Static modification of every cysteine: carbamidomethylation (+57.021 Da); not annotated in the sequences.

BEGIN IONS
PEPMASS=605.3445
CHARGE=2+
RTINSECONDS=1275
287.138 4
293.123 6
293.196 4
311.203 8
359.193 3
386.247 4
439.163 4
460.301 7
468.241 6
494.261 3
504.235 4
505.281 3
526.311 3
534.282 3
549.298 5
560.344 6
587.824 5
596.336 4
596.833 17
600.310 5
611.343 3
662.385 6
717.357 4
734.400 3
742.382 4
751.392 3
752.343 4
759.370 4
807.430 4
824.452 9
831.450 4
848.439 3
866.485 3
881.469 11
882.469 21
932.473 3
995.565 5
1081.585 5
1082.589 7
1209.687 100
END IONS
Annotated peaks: 560.344 is y5 | 824.452 is y7 +YT | 881.469 is y8 +G | 1081.585 is y10 +SL | 386.247 is b4 | 549.298 is b5 +Y | 751.392 is b7 +TT | 807.430 is y7-NH3 | 311.203 is b3-H2O | 932.473 is b9-H2O | 596.336 is prec-H2O++ | 596.833 is prec-NH3++ | 1209.687 is prec
First choice: KSLGYTTQALK - 99%
Mods: none
Precursor mass error: -1.7 ppm
Bond coverage: 6 of 10
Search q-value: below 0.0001
Precursor neutral mass: 1208.674 Da

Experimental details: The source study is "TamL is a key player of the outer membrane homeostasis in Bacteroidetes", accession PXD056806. Source organism: Flavobacterium johnsoniae. Sample conditions: medium: CYE medium. Digest: trypsin. Data acquired on timsTOF Pro.